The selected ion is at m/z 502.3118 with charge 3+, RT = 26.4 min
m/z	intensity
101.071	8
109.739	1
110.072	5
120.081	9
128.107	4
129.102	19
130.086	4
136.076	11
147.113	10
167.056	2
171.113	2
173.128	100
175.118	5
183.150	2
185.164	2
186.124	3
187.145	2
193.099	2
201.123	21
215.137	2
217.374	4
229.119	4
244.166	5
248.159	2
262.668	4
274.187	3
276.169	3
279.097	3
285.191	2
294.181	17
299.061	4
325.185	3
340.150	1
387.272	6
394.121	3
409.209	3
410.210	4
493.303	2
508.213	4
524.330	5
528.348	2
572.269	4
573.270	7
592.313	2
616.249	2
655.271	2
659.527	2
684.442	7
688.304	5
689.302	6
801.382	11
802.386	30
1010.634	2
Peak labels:
129.102	y1-H2O
130.086	y1-NH3
147.113	y1
171.113	b2
244.166	y2
528.348	y5
592.313	b6-NH3
684.442	y7
1010.634	y10
Potential peptides:
1. IGNPINLVGVVGKPK, probability 90%
Chemical formula: C69H121N19O18; Error: -0.1 ppm; Explained intensity: 14%; Cleavages seen: 6 of 14; Organism: Anncaliia algerae; Residues the ladder does not order: I1-G2, N3-I5, N6-V8, G9-V10, V11-K13

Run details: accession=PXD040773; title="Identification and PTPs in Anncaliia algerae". Sampled organism(s): Anncaliia algerae. Conditions of this sample: material: purified polar tubes from germinated spores; extract: total extract: 2.5% SDS with 100 mM DTT. Enzyme: trypsin. Note that the data were acquired on Q Exactive HF with HCD fragmentation.